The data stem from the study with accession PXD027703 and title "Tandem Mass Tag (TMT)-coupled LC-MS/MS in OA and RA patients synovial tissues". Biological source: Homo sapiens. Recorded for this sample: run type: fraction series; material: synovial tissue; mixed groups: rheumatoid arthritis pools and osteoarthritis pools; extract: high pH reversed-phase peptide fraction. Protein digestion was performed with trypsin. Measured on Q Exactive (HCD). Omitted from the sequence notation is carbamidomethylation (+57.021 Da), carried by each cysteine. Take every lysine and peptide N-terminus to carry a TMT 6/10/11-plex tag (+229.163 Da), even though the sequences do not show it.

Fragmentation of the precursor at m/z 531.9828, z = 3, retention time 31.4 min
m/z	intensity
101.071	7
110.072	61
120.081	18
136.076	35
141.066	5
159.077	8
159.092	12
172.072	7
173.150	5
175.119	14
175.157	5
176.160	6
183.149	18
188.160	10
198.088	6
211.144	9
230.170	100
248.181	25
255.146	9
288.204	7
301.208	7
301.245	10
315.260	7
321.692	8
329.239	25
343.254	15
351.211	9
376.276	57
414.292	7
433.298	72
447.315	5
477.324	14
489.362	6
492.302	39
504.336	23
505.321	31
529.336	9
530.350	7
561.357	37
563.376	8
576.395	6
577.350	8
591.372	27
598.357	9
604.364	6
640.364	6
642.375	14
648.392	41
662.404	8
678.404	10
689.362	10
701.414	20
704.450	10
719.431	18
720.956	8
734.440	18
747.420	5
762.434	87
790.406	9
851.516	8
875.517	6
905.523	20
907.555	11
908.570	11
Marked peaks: y1 = 376.276; y2 = 433.298; y3 = 504.336; y4 = 561.357; y5 = 662.404; y6 = 719.431; b1 = 329.239; b2 = 492.302; b3 = 591.372; b4 = 648.392; b5 = 762.434; b6 = 875.517; y6-H2O = 701.414; y6-H2O++ = 351.211; a1 = 301.245; a3 = 563.376; a5 = 734.440; int. GT-H2O = 141.066; int. GT = 159.077; int. GN = 172.072; imm(Y) = 136.076; intact tag = 230.170
Hits:
1) VYVGNLGTGAGK [secure, 99%]
Molecular formula: C66[13C]8H122N16[15N]2O20
Theoretical neutral mass: 1592.9292 Da
Precursor error: -1.6 ppm
Bond coverage: 11 of 11
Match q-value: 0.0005
Order not fixed by the main ion series: none